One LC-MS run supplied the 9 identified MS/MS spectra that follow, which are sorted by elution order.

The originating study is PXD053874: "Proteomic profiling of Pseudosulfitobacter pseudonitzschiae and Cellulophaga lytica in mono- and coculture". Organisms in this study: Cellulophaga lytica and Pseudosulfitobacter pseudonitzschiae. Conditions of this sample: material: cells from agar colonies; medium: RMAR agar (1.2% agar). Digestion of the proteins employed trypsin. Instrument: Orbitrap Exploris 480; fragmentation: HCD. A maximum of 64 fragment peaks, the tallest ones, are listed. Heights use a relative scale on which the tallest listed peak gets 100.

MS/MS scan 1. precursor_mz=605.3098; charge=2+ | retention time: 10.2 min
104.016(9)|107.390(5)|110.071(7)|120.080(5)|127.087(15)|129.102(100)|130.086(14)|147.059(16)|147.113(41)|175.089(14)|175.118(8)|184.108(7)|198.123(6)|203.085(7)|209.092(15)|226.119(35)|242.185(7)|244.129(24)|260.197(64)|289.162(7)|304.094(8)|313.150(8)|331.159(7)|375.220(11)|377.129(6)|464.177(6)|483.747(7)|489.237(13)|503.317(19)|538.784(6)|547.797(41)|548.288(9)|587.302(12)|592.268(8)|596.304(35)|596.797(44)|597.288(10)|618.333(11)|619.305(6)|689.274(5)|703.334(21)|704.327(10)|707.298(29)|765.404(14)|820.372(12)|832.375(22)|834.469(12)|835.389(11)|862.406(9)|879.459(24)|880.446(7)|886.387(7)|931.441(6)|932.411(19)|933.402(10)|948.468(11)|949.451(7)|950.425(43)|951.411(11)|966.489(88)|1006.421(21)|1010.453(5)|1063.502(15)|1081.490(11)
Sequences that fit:
1. DKSNFDKDLK (99%)
Protein match: Transcription termination factor Rho (rho, F0RGE0)
Species: Cellulophaga lytica
Observed mass: 1208.605 Da
Order not shown by the fragments: none
Identified fragments: y_1-H2O (129.102), y_8 (966.489), y_2 (260.197), p-NH3 2+ (596.797), b_8 (950.425), y_1 (147.113), y_9 2+ (547.797), b_2-H2O (226.119), p-H2O 2+ (596.304), b_6 (707.298), b_2 (244.129), y_7 (879.459), b_8-H2O (932.411), y_4 (503.317), b_9 (1063.502), y_1-NH3 (130.086), y_6 (765.404), y_8-H2O (948.468), y_3 (375.220), b_7 (835.389), b_8-NH3 (933.402), b_5 (592.268), b_3-H2O (313.150), y_2-H2O (242.185), b_3 (331.159), y_8 2+ (483.747), y_8-NH3 (949.451), y_9-H2O 2+ (538.784), int SNFD (464.177), imm(F) (120.080)

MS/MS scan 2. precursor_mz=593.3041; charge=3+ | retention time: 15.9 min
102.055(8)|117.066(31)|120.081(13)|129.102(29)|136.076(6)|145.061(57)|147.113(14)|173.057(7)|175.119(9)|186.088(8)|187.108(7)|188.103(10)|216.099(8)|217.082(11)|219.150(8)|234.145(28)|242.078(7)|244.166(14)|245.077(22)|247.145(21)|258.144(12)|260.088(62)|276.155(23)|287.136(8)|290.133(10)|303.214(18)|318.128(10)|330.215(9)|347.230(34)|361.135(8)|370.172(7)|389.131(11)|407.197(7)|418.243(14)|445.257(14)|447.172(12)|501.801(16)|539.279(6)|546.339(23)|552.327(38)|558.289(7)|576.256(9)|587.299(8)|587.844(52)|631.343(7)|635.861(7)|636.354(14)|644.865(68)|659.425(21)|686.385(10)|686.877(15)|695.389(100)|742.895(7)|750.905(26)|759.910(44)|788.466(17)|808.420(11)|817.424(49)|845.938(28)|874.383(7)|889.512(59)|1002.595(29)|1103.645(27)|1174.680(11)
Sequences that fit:
1. SGDETNATITEIKDRK (99%)
Protein match: Small ribosomal subunit biogenesis GTPase RsgA (rsgA, F0RDP9)
Species: Cellulophaga lytica
Observed mass: 1776.890 Da
Order not shown by the fragments: none
Identified fragments: y_12 2+ (695.389), y_11 2+ (644.865), b_3 (260.088), y_7 (889.512), b_2 (145.061), y_10 2+ (587.844), y_14 2+ (817.424), y_13 2+ (759.910), y_9 2+ (552.327), a_2 (117.066), y_1-H2O (129.102), y_8 (1002.595), y_15 2+ (845.938), y_9 (1103.645), y_13-H2O 2+ (750.905), y_4 (546.339), int DE (245.077), y_5 (659.425), y_2 (303.214), y_6 (788.466), y_8 2+ (501.801), y_12-NH3 2+ (686.877), y_3 (418.243), y_1 (147.113), y_11-NH3 2+ (636.354), y_7 2+ (445.257), b_4 (389.131), y_10 (1174.680), int DE-CO (217.082), y_14-H2O 2+ (808.420), int TN-CO (188.103), y_12-H2O 2+ (686.385), y_5 2+ (330.215), imm(E) (102.055), int TN (216.099), a_4 (361.135), p-H2O 3+ (587.299), int TNA (287.136), int NA (186.088), int GD (173.057), b_3-H2O (242.078), y_11-H2O 2+ (635.861)

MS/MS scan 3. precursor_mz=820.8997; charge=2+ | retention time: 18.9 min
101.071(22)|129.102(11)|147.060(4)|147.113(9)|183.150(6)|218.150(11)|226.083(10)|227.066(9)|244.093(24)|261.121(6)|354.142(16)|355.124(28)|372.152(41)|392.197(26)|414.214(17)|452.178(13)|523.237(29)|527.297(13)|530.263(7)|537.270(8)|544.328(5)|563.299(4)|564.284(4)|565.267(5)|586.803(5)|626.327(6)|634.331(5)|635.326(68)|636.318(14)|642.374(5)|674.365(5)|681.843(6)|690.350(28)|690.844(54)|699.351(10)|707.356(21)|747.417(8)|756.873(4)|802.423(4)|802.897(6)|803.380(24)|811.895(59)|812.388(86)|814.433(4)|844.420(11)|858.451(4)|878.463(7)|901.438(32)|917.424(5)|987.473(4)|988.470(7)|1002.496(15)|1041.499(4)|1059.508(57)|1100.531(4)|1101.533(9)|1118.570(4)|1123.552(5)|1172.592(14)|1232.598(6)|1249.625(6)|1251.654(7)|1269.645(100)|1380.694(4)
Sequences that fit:
1. QDQPLGTGHAIMC[+71.0371]AK (90%)
Protein match: Nucleotidyl transferase (Celly_1397, F0RHW0)
Species: Cellulophaga lytica
Observed mass: 1639.785 Da
Identified fragments: y_12 (1269.645), p-NH3 2+ (812.388), y_12 2+ (635.326), p-H2O 2+ (811.895), y_10 (1059.508), y_13-NH3 2+ (690.844), b_3 (372.152), y_8 (901.438), y_4 (523.237), b_3-NH3 (355.124), y_13-H2O 2+ (690.350), y_3 (392.197), b_2 (244.093), a_1 (101.071), y_6 (707.356), b_3-H2O (354.142), y_9 (1002.496), y_11 (1172.592), y_5 (636.318), b_4-NH3 (452.178), y_7 (844.420), y_2 (218.150), y_1-H2O (129.102), y_13 2+ (699.351), b_2-H2O (226.083), y_1 (147.113), b_2-NH3 (227.066), b_11-NH3 (1101.533), y_10 2+ (530.263), y_12-H2O 2+ (626.327), y_11 2+ (586.803), b_5-NH3 (565.267), y_14 2+ (756.873), b_11 (1118.570), b_5-H2O (564.284), b_10-H2O (987.473), y_10-H2O (1041.499)

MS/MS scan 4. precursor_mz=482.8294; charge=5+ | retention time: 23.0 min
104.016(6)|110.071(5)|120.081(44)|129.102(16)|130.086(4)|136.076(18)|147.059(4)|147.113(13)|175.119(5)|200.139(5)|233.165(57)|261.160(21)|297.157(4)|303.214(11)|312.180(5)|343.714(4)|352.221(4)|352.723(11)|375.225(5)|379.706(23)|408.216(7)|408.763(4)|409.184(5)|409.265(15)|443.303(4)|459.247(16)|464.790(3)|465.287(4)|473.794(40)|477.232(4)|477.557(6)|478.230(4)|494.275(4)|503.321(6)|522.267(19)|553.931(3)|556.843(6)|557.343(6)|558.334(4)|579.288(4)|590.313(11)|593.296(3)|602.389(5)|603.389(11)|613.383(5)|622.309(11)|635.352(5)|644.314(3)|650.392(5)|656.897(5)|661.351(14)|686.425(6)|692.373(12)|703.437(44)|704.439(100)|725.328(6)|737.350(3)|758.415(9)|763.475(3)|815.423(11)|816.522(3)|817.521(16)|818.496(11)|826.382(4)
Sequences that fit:
1. VAYSGVC[+71.0371]GTDVHIYHGMMDKR (90%)
Protein match: L-threonine 3-dehydrogenase (Celly_0408, F0RIB7)
Species: Cellulophaga lytica
Observed mass: 2409.111 Da
Identified fragments: imm(Y) (136.076), y_2 (303.214), y_1 (175.119), imm(H) (110.071), b_5 (478.230), y_14 3+ (553.931), y_6 (737.350), y_10 2+ (644.314)
Probably co-isolated: FLTVKLDK, charge 2, m/z 482.30; its peaks: y_1 (147.113), b_2 (261.160), y_3 (375.225), y_4 (503.321), y_5 (602.389), y_6 (703.437), y_7 (816.522)

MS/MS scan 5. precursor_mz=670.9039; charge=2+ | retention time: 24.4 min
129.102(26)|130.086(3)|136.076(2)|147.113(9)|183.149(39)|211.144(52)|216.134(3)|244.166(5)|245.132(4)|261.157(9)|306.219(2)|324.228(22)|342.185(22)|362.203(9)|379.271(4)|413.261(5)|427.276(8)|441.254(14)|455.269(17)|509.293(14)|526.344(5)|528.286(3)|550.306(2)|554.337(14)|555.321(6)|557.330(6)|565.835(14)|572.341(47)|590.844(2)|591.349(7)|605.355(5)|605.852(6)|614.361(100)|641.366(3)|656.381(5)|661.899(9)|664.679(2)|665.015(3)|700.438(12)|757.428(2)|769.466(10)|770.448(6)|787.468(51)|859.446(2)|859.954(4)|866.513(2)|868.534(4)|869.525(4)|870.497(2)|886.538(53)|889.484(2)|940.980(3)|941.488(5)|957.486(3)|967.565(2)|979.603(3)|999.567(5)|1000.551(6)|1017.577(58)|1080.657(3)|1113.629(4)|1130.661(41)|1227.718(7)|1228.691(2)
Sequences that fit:
1. LPLMVSKPLTNK (99%)
Protein match: Uncharacterized protein (Celly_1607, F0RA87)
Species: Cellulophaga lytica
Observed mass: 1339.793 Da
Order not shown by the fragments: none
Identified fragments: y_11 2+ (614.361), y_9 (1017.577), y_8 (886.538), b_2 (211.144), y_7 (787.468), y_5 (572.341), y_10 (1130.661), a_2 (183.149), y_1-H2O (129.102), b_3 (324.228), int PLM (342.185), b_4 (455.269), y_9 2+ (509.293), int PLMV (441.254), b_5 (554.337), y_10 2+ (565.835), y_6 (700.438), b_7 (769.466), p-H2O 2+ (661.899), y_2 (261.157), y_1 (147.113), y_3 (362.203), a_4 (427.276), y_11 (1227.718), y_7-NH3 (770.448), y_9-NH3 (1000.551), y_11-NH3 2+ (605.852), y_11-H2O 2+ (605.355), a_5 (526.344), int PLMVSK (656.381), y_9-H2O (999.567), int LM (245.132), y_8-H2O (868.534), y_10-NH3 (1113.629), int SK (216.134), y_1-NH3 (130.086), b_6 (641.366), int PLMVS (528.286), b_9 (979.603), b_10 (1080.657), b_8 (866.513), b_3-H2O (306.219)

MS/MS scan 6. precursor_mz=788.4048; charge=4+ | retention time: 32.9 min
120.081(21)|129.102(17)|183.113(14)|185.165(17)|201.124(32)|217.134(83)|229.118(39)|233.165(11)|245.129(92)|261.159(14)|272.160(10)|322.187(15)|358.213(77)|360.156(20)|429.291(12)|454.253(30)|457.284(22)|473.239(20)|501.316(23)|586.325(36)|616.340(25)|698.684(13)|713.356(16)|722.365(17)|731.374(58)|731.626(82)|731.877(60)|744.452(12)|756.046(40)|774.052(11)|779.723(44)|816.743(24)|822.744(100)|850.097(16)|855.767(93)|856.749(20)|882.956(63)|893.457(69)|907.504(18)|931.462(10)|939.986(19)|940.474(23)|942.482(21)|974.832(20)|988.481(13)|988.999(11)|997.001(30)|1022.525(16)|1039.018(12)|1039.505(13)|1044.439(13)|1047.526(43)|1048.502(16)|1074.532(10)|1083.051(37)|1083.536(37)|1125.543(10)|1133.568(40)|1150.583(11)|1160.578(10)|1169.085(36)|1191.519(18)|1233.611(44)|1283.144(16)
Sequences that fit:
1. LDPFLVEATATNNPNKFQQDYKDVNIR (99%)
Protein match: Cytochrome c assembly protein (Celly_3147, F0RE09)
Species: Cellulophaga lytica
Observed mass: 3149.590 Da
Order not shown by the fragments: L1-D2, P14-K16, F17-Q18, Y21-K22, V24-R27
Identified fragments: y_21 3+ (822.744), y_22 3+ (855.767), int PF (245.129), int PF-CO (217.134), y_25 4+ iso1 (731.626), int PFL (358.213), y_23 3+ (893.457), y_14 2+ (882.956), y_25 4+ iso2 (731.877), y_25 4+ (731.374), y_20 3+ (779.723), y_21 2+ (1233.611), y_17 2+ (1047.526), y_19 3+ (756.046), y_19 2+ (1133.568), b_2 (229.118), y_18 2+ (1083.051), b_5 (586.325), y_20 2+ (1169.085), a_2 (201.124), y_7 2+ (454.253), y_16 2+ (997.001), y_5 (616.340), y_4 (501.316), int PFLV (457.284), imm(F) (120.081), y_24 3+ (942.482), int DPF (360.156), y_25 3+ (974.832), b_4 (473.239), y_15 2+ (939.986), y_7 (907.504), y_18 3+ (722.365), y_22 2+ (1283.144), y_8 (1022.525), y_11 2+ (713.356), int FL (261.159), y_16-NH3 2+ (988.481), y_17 3+ (698.684), y_17-NH3 2+ (1039.018), y_9 (1150.583), int FL-CO (233.165), y_18-NH3 2+ (1074.532), y_20-NH3 2+ (1160.578), y_15-NH3 2+ (931.462)

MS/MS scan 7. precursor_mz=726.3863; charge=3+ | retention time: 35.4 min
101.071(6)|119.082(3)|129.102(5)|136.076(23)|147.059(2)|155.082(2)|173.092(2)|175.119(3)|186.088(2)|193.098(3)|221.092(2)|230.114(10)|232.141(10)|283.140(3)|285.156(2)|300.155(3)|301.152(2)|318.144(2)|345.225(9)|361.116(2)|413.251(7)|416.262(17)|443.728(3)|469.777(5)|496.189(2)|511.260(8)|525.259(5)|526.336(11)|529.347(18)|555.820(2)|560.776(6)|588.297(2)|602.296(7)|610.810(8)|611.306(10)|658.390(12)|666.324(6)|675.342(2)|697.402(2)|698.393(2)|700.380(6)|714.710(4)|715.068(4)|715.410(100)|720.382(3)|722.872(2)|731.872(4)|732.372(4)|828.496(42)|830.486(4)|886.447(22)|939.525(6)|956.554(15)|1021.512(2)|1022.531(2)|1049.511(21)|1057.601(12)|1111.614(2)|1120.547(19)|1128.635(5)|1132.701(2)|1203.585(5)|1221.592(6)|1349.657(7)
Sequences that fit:
1. KGQVLC[+71.0371]EGYATQLGELALGR (90%)
Protein match: DNA-directed RNA polymerase subunit beta (rpoB, F0RA30)
Species: Cellulophaga lytica
Observed mass: 2176.137 Da
Identified fragments: y_7 (715.410), y_8 (828.496), imm(Y) (136.076), b_8 (886.447), b_9 (1049.511), b_10 (1120.547), y_5 (529.347), y_4 (416.262), y_9 (956.554), y_6 (658.390), y_10 (1057.601), b_5 (526.336), b_11 2+ (611.306), y_2 (232.141), int TQ (230.114), y_3 (345.225), b_11-H2O 2+ (602.296), b_12 (1349.657), b_4 (413.251), b_11 (1221.592), b_12-H2O 2+ (666.324), imm(Q) (101.071), b_10 2+ (560.776), b_6 (700.380), y_9-NH3 (939.525), b_11-H2O (1203.585), y_11 (1128.635), b_9 2+ (525.259), y_9-H2O 2+ (469.777), b_13 2+ iso1 (732.372), b_13 2+ (731.872), b_8 2+ (443.728), p-H2O 3+ (720.382), int ATQ-H2O (283.140), int LGE (300.155), int GY-CO (193.098), y_1 (175.119), int AT (173.092), int GY (221.092), int AT-H2O (155.082), a_9 (1021.512), y_11-NH3 (1111.614), int ATQ (301.152), int C[+71.0371]EG (361.116), y_11-H2O 2+ (555.820), int GQV (285.156), b_13-H2O 2+ (722.872), y_7-H2O (697.402), int GQ (186.088)

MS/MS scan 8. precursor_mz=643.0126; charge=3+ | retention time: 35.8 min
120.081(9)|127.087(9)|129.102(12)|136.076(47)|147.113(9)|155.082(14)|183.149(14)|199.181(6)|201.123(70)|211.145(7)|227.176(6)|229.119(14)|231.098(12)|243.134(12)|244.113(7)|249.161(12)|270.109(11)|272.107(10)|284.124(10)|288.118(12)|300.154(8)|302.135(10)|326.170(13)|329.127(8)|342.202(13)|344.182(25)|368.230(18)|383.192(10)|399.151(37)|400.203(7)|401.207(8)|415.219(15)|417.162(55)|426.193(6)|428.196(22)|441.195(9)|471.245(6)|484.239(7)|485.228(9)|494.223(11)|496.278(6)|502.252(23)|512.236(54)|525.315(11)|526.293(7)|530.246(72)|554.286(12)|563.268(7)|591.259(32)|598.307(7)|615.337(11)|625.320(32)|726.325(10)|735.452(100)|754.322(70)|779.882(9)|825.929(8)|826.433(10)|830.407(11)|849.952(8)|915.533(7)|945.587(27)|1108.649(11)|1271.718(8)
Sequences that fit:
1. DIPC[+71.0371]GVYYPIPLHLQK (90%)
Protein match: DegT/DnrJ/EryC1/StrS aminotransferase (Celly_1620, F0RAA0)
Species: Cellulophaga lytica
Observed mass: 1926.016 Da
Identified fragments: y_6 (735.452), int PC[+71.0371]GVYY (754.322), a_2 (201.123), imm(Y) (136.076), int PC[+71.0371]GVY (591.259), y_8 (945.587), int PC[+71.0371]GV (428.196), y_6 2+ (368.230), b_2 (229.119), b_3 (326.170), y_1-H2O (129.102), y_4 (525.315), y_9 (1108.649), y_1 (147.113), y_14 2+ (849.952), y_10 (1271.718), int PC[+71.0371]G (329.127)

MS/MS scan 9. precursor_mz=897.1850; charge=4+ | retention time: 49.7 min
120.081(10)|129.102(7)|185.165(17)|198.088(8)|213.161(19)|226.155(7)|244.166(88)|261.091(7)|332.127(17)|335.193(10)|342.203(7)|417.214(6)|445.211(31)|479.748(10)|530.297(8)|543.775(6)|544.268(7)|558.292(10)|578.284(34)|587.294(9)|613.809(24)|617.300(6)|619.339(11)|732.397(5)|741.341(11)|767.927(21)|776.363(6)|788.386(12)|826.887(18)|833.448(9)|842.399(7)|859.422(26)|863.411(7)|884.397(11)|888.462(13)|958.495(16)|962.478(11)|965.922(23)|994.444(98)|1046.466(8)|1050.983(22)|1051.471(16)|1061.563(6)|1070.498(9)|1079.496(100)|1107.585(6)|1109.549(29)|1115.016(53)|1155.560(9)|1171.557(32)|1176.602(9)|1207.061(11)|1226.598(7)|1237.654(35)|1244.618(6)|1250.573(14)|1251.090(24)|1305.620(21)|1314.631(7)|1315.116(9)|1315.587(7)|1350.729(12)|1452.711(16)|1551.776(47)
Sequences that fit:
1. VLESDLMAVQSALAGIGYDTGRYEGFTYGGESTK (99%)
Protein match: TonB-dependent receptor plug (Celly_0308, F0RHN4)
Species: Cellulophaga lytica
Observed mass: 3584.711 Da
Order not shown by the fragments: V1-L2, S4-D5, L6-M7, G21-E24, G25-F26, G29-E31, S32-K34
Identified fragments: y_20 2+ (1079.496), y_18 2+ (994.444), y_21 2+ (1115.016), y_6 (578.284), y_22 2+ (1171.557), b_8 (859.422), y_17 2+ (965.922), y_19 2+ (1050.983), y_25-H2O 2+ (1305.620), b_2 (213.161), y_15 2+ (826.887), a_2 (185.165), b_9 (958.495), y_24 2+ (1250.573), b_7 (788.386), y_23 2+ (1207.061), y_16 2+ (884.397), y_7 (741.341), imm(F) (120.081), y_3 (335.193), y_20-H2O 2+ (1070.498), b_11-H2O (1155.560), y_10 (1046.466), b_12-H2O (1226.598), y_1-H2O (129.102), b_5 (544.268), y_25 2+ (1314.631), b_3 (342.203), y_8 (842.399), y_14 2+ (776.363), b_12 (1244.618)
Probably co-isolated: MEALIKFVEDEFVPK, charge 2, m/z 897.98; its peaks: y_2 (244.166), b_2 (261.091), b_3 (332.127), b_4 (445.211), y_9 (1109.549), b_10 (1176.602), y_10 (1237.654), y_11 (1350.729), b_12 (1452.711), b_13 (1551.776)